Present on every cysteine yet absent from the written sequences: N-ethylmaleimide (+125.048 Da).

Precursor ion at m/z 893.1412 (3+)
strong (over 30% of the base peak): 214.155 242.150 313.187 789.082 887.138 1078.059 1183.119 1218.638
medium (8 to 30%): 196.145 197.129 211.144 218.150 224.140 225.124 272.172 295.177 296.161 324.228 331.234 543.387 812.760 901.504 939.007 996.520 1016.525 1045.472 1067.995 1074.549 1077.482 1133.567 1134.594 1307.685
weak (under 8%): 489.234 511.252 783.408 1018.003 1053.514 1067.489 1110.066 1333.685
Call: QLAPIYDQLAEKYKDNEDIVIAK
Match confidence: almost certain
Mods: none
Error: +0.3 ppm
Share of listed intensity explained: 80%
Bond coverage: 12 of 22
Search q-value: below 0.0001
Species: Drosophila melanogaster
Stretches of unproven order: Q1-L2, Q8-K12, Y13-K14, N16-D18, I19-V20, A22-K23
What each peak is:
mz,ion
218.150,y2
331.234,y3
543.387,y5
901.504,y8
1016.525,y9
1307.685,y11
939.007,y16^2
996.520,y17^2
1078.059,y18^2
1134.594,y19^2
1183.119,y20^2
789.082,y20^3
1218.638,y21^2
812.760,y21^3
242.150,b2
313.187,b3
224.140,b2-H2O
225.124,b2-NH3
295.177,b3-H2O
296.161,b3-NH3
783.408,b7-H2O
214.155,a2
887.138,parent-H2O^3
211.144,PI internal
489.234,PIYD internal

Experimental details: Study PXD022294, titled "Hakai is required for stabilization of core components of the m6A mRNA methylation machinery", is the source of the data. The biological material was derived from Drosophila melanogaster. Sample conditions: strain: S2R+; material: cells; genotype: control knockdown (lacZ dsRNA). The proteins underwent trypsin digestion. Fragmentation was carried out by HCD, with Q Exactive Plus as the instrument.